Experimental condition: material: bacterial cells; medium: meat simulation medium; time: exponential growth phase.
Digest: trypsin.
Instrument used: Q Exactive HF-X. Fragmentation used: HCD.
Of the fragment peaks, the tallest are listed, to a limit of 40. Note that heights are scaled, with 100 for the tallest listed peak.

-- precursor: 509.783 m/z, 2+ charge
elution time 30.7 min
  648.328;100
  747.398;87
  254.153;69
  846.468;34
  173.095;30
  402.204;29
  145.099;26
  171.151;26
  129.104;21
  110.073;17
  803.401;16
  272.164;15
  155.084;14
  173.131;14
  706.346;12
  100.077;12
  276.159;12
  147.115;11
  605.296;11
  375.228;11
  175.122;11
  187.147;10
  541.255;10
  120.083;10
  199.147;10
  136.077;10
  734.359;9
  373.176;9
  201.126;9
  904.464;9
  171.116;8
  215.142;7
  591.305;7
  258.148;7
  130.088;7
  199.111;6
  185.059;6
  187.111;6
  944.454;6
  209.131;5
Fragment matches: 129.104: y1-18; 130.088: y1-17; 145.099: a2; 147.115: y1; 155.084: b2-18; 171.151: int VV-28; 173.095: b2; 173.131: int TV-28; 199.147: int VV; 201.126: int TV; 254.153: b3-18; 258.148: y2-18; 272.164: b3; 276.159: y2; 373.176: int VGTD; 375.228: y3; 591.305: y5; 648.328: y6; 747.398: y7; 846.468: y8
ID: ATVVGTDVEK, 0.99
Elemental formula: C43H75N11O17
Monoisotopic mass: 1017.5342 Da
Share of listed intensity explained: 71%
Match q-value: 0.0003
Residues the ladder does not order: A1-T2, T6-D7